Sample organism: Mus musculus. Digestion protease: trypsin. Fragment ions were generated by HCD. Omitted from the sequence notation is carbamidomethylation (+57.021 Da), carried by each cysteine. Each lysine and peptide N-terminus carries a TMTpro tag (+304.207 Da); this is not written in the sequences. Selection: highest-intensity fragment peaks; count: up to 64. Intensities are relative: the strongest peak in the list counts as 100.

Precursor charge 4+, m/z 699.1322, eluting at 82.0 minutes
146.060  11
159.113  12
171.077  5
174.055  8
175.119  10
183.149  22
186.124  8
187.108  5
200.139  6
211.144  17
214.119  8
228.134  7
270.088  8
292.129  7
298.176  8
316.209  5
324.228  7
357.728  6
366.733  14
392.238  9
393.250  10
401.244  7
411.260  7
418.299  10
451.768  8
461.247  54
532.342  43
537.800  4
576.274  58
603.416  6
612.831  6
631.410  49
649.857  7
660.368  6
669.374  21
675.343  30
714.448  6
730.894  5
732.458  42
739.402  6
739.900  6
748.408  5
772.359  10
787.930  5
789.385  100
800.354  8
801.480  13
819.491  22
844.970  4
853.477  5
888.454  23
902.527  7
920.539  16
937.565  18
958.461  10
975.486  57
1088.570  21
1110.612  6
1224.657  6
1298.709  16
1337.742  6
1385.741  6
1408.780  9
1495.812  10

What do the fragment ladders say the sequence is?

A precursor at m/z 699.1322 with charge 4+ means a neutral mass of 2792.500 Da.

The y-ion series, read from the C-terminus, with a start of 19.018 (water plus a proton):
y1 175.119: +156.101 = R
y 461.247: +286.128 = a gap of unknown composition
y 576.274: +115.027 = D
y 675.343: +99.069 = V
y 789.385: +114.042 = N
y 888.454: +99.069 = V
y 975.486: +87.032 = S
y 1088.570: +113.084 = L/I
y 1298.709: +210.139 = a gap consistent with L/I + P
y 1385.741: +87.032 = S
From the last y ion to the intact peptide (MH+): 1407.77 = a gap of unknown composition

b series, N-terminal end first, starting from the mass of a proton (1.007):
b1 418.299: +417.292 = L/I with the terminal +304.21
b2 532.342: +114.043 = N
b3 631.410: +99.068 = V
b4 732.458: +101.048 = T
b5 819.491: +87.033 = S
b6 920.539: +101.048 = T
b7 1110.612: +190.073 = W(+3.99)
b8 1224.657: +114.045 = N
b9 1337.742: +113.085 = L/I
b10 1408.780: +71.038 = A
b11 1495.812: +87.032 = S

Sequence with mass gaps: LNVTSTW[+3.9949]NLAS(210.139 Da)LSVNVD(286.128 Da)R. Each L may be isoleucine.

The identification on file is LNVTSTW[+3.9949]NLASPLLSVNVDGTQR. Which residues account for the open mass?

210.139: PL, 210.137 by calculation
286.128: GTQ, 286.128 by calculation
The whole peptide comes to 2792.499 Da, against 2792.500 measured.

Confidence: 90%
Annotation: 159.113 SV-CO internal, 175.119 y(1), 183.149 PL-CO internal, 186.124 NV-CO internal, 187.108 SV internal, 200.139 NL-CO internal, 211.144 PL internal, 214.119 NV internal, 228.134 NL internal, 292.129 TW[+3.9949] internal, 298.176 SPL internal, 324.228 PLL internal, 411.260 SPLL internal, 418.299 b(1), 461.247 y(4), 532.342 b(2), 576.274 y(5), 603.416 a(3), 631.410 b(3), 649.857 y(12)++, 675.343 y(6), 714.448 b(4)-H2O, 732.458 b(4), 772.359 y(7)-NH3, 789.385 y(7), 801.480 b(5)-H2O, 819.491 b(5), 888.454 y(8), 902.527 b(6)-H2O, 920.539 b(6), 958.461 y(9)-NH3, 975.486 y(9), 1088.570 y(10), 1110.612 b(7), 1224.657 b(8), 1298.709 y(12), 1337.742 b(9), 1385.741 y(13), 1408.780 b(10), 1495.812 b(11)